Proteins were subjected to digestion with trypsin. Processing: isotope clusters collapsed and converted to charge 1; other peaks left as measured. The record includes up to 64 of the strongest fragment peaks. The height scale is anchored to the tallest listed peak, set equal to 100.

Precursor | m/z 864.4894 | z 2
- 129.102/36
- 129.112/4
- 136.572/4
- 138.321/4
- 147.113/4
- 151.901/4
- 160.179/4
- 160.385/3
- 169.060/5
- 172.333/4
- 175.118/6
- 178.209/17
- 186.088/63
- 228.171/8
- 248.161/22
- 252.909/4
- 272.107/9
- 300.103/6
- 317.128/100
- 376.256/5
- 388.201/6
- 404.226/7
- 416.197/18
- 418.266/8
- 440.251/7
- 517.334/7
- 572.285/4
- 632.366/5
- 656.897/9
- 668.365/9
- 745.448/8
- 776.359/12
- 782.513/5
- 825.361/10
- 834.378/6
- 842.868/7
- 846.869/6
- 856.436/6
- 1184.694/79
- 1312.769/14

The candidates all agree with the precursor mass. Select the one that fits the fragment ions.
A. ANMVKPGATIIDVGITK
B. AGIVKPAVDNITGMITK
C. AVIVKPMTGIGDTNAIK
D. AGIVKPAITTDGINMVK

Answer: A, ANMVKPGATIIDVGITK. For the b and y ions, the match counts are 11 for A, 2 for B, 1 for C and 1 for D.

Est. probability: 99%
What each peak is:
| m/z | ion |
|---|---|
| 147.113 | y1 |
| 248.161 | y2 |
| 418.266 | y4 |
| 517.334 | y5 |
| 632.366 | y6 |
| 745.448 | y7 |
| 1184.694 | y12 |
| 656.897 | y13 2+ |
| 186.088 | b2 |
| 317.128 | b3 |
| 416.197 | b4 |
| 129.102 | y1-H2O |
| 169.060 | b2-NH3 |
| 300.103 | b3-NH3 |
| 388.201 | a4 |
| 228.171 | int VK |
| 440.251 | int PGATI |